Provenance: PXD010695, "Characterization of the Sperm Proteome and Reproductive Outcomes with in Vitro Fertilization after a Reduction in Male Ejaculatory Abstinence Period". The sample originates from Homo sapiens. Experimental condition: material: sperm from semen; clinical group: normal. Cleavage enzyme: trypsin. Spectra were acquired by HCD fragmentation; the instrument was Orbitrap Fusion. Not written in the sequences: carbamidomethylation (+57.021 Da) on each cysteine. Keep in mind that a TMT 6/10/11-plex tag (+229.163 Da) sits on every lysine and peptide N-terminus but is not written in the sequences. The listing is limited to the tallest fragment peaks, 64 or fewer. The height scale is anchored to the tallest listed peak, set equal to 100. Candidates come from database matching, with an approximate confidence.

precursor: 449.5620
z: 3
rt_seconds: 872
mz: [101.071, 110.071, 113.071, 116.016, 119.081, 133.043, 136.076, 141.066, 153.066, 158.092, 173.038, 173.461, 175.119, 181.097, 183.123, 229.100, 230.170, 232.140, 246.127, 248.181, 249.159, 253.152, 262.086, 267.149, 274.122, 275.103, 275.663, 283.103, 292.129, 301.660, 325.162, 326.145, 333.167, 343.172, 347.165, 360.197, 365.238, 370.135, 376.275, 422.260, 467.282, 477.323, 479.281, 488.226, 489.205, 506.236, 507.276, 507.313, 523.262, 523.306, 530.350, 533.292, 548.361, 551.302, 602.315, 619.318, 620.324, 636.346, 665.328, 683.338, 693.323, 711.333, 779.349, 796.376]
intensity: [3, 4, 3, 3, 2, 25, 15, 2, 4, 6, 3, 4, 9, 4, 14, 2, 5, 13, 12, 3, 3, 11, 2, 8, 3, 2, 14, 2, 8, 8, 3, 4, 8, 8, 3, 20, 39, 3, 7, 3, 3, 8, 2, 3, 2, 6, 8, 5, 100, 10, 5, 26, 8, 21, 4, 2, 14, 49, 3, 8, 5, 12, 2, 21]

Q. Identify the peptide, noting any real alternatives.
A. YGTCIYQGR 99%

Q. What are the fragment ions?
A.
- 175.12: y1
- 232.14: y2
- 360.20: y3
- 523.26: y4
- 636.35: y5
- 796.38: y6
- 551.30: b3
- 711.33: b4
- 158.09: y1-NH3
- 343.17: y3-NH3
- 506.24: y4-NH3
- 619.32: y5-NH3
- 779.35: y6-NH3
- 533.29: b3-H2O
- 693.32: b4-H2O
- 365.24: a1
- 422.26: a2
- 523.31: a3
- 683.34: a4
- 246.13: int. CI-CO
- 262.09: int. TC
- 274.12: int. CI
- 292.13: int. YQ
- 101.07: immonium Q
- 133.04: immonium C(cam)
- 136.08: immonium Y
- 230.17: tag ion

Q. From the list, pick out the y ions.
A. y1, y2, y3, y4, y5 and y6.

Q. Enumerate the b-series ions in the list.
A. b3 and b4.

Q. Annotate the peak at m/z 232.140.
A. The peak at m/z 232.140 is assigned to y2, which represents the last 2 residues (GR), charge 1+.

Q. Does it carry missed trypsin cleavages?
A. Missed cleavages: none.